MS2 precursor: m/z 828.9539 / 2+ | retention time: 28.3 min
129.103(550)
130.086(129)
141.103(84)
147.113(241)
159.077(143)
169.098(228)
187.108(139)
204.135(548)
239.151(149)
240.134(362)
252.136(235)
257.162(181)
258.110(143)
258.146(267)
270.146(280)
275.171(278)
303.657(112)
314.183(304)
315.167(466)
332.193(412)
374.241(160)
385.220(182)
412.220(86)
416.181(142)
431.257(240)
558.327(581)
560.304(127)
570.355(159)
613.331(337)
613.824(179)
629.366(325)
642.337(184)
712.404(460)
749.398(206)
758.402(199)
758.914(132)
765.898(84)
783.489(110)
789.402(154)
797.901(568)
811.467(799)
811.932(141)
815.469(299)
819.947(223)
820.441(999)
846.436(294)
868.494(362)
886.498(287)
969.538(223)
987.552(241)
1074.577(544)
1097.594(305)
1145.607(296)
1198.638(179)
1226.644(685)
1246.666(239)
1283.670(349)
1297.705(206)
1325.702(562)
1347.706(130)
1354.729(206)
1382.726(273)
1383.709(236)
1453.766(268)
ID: RVEVEVVGTQEVQK(cam) (0.55); alternatively RVEVEVVGTQE(cam)VQK (0.10); alternatively other (0.35)
Observed mass: 1655.893 Da
Peak labels for the leading candidate:
129.103(550) ?
130.086(129) ?
141.103(84) ?
147.113(241) ?
159.077(143) int(GT)
169.098(228) ?
187.108(139) y1-NH3+
204.135(548) y1+
239.151(149) b2-NH3+
240.134(362) int(VGT-H2O)
252.136(235) ?
257.162(181) ?
258.110(143) int(QE)
258.146(267) int(VGT)
270.146(280) ?
275.171(278) ?
303.657(112) ?
314.183(304) y2-H2O+
315.167(466) y2-NH3+
332.193(412) y2+
374.241(160) ?
385.220(182) b3+
412.220(86) ?
416.181(142) int(GTQE)
431.257(240) y3+
558.327(581) ?
560.304(127) y4+
570.355(159) ?
613.331(337) b5+
613.824(179) b11++
629.366(325) ?
642.337(184) ?
712.404(460) b6+
749.398(206) ?
758.402(199) ?
758.914(132) ?
765.898(84) ?
783.489(110) ?
789.402(154) ?
797.901(568) ?
811.467(799) b7+
811.932(141) ?
815.469(299) ?
819.947(223) parent-H2O++
820.441(999) parent-NH3++
846.436(294) y7+
868.494(362) b8+
886.498(287) ?
969.538(223) b9+
987.552(241) ?
1074.577(544) ?
1097.594(305) b10+
1145.607(296) ?
1198.638(179) a11+
1226.644(685) b11+
1246.666(239) ?
1283.670(349) ?
1297.705(206) a12+
1325.702(562) b12+
1347.706(130) ?
1354.729(206) ?
1382.726(273) ?
1383.709(236) y12-H2O+
1453.766(268) b13+

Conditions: Sample source (organism): Burkholderia sp. H5.7(2011). Experimental condition: strain: SRS-46; genome: SAMN08567954; material: cells; treatment: untreated (no uranium); dose: 0 µM uranium; time: 1 day; medium: 4 M medium with 0.04% yeast extract. Protein cleavage by trypsin. Run on Q Exactive.